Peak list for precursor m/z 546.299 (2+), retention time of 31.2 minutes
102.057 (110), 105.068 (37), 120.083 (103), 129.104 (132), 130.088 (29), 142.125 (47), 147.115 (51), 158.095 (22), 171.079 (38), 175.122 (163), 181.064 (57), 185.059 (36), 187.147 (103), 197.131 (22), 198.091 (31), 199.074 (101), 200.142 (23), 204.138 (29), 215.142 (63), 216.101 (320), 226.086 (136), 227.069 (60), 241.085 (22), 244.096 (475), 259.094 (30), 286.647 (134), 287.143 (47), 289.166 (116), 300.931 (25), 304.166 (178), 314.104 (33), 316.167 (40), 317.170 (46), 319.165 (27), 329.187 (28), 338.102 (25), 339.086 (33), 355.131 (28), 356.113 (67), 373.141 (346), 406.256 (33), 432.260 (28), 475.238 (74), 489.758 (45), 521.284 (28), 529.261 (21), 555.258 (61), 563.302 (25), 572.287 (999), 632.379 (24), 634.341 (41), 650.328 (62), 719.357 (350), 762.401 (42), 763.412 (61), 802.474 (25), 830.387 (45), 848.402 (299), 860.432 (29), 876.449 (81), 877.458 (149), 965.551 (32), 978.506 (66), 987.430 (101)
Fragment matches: y1 +K 147.115, y3 +MK 406.256, y4 +D 521.284, y5 +E 650.328, y6 +L 763.412, y7 +N 877.458, y8 +T 978.506, y8++ 489.758, b2 +LT 215.142, b3 +N 329.187, y1-H2O 129.104, y1-NH3 130.088, y7-NH3 860.432, b2-H2O 197.131, a2 187.147, imm. E 102.057
Candidates, best first:
#1 LTNLEDMKK (confidence 90%)
Mods: none
Intensity explained: 16%
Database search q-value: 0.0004
Measured neutral mass: 1090.583 Da
Probably co-isolated: NEEFPGENR (2+, m/z 546.25): y1 175.122, b2 244.096, y2 289.166, b3 373.141, y5 572.287, y6 719.357, y7 848.402

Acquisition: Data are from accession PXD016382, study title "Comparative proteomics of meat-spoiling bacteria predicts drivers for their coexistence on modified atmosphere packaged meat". Recorded for this sample: material: bacterial cells; medium: meat simulation medium; time: exponential growth phase. Protease used: trypsin. Instrument: Q Exactive HF-X (fragmentation by HCD).